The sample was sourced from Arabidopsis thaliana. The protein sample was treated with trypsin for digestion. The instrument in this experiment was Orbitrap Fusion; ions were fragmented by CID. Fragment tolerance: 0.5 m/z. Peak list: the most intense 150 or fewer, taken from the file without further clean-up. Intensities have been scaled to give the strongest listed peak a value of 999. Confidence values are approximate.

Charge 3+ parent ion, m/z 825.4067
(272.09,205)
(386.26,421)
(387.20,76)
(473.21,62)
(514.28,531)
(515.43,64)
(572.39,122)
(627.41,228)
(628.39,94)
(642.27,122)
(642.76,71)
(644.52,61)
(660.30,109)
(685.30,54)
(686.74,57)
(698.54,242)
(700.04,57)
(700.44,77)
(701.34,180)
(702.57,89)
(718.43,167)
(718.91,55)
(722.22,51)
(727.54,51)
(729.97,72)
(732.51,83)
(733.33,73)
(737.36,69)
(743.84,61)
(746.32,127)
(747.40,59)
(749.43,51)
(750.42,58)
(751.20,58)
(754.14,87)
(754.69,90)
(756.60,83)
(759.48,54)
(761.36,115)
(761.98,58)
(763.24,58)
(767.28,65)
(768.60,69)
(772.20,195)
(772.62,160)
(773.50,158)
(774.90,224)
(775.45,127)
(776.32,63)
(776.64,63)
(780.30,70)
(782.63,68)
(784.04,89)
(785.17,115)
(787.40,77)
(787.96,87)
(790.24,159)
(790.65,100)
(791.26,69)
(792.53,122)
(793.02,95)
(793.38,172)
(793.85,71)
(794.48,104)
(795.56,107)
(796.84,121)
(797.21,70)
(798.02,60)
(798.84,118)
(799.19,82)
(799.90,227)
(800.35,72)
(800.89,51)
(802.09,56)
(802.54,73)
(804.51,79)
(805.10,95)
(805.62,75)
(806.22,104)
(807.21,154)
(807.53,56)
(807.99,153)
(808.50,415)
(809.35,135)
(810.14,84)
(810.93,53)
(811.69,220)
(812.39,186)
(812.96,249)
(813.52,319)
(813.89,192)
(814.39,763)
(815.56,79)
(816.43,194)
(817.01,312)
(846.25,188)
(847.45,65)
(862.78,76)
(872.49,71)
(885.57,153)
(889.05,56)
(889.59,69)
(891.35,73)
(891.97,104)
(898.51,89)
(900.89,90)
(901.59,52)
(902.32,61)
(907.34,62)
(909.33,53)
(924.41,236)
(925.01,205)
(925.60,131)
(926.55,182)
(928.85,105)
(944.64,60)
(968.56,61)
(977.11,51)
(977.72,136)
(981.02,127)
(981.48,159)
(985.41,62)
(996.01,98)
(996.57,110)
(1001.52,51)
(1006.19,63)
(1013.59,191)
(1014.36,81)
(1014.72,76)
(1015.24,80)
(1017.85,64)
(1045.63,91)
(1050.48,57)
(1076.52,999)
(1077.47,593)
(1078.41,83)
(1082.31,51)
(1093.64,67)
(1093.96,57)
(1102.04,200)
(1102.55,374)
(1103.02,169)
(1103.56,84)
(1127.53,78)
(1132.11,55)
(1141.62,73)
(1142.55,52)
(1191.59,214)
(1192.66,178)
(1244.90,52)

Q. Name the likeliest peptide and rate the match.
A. [Acetyl]-AAMSDKEAMVDPFLVEALQNPR 99%

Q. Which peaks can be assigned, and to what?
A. 272.09 -> y2 | 386.26 -> y3 | 514.28 -> y4 | 627.41 -> y5 | 698.54 -> y6 | 926.55 -> y8 | 700.04 -> y12++ | 749.43 -> y13++ | 1076.52 -> b10 | 1191.59 -> b11 | 718.43 -> b13++ | 774.90 -> b14++ | 889.05 -> b16++ | 924.41 -> b17++ | 981.02 -> b18++ | 1102.04 -> b20++ | 387.20 -> y3 isotope | 515.43 -> y4 isotope | 628.39 -> y5 isotope | 1077.47 -> b10 isotope | 1192.66 -> b11 isotope